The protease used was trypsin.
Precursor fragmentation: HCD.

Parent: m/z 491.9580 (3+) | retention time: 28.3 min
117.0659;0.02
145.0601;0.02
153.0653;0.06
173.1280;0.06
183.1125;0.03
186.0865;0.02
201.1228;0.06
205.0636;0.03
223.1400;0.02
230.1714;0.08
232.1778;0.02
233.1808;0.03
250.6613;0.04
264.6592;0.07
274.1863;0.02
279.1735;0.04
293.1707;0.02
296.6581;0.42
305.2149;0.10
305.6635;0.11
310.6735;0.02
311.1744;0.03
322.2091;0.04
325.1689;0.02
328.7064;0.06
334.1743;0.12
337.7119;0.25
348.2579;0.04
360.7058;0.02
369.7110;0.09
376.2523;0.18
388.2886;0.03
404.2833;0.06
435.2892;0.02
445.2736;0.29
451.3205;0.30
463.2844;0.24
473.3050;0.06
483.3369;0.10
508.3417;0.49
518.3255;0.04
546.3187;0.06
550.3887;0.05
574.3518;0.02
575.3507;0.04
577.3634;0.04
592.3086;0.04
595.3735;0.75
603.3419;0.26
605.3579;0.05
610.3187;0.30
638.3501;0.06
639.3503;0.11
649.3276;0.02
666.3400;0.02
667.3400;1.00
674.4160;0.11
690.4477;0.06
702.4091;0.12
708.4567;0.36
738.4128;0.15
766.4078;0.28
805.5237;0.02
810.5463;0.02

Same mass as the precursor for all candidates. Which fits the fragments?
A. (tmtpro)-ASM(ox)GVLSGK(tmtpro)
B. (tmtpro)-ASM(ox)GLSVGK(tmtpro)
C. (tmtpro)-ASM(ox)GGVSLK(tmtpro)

A. Matches (b and y ions) = 9 for A, 6 for B and 5 for C.

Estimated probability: 99%
Identified fragments: int. SG-CO 117.0659, int. SG 145.0601, int. LS-CO 173.1280, int. LS-H2O 183.1125, int. LS 201.1228, int. M(ox)G 205.0636, tag ion 305.2149, a1 348.2579, b1 376.2523, a2 435.2892, b2-H2O 445.2736, y1 451.3205, b2 463.2844, y2 508.3417, b3-CH4SO 546.3187, y3-H2O 577.3634, b3-H2O 592.3086, y3 595.3735, b4-CH4SO 603.3419, b3 610.3187, a4 639.3503, b4-H2O 649.3276, b4 667.3400, y4-H2O 690.4477, b5-CH4SO 702.4091, y4 708.4567, a5 738.4128, b5 766.4078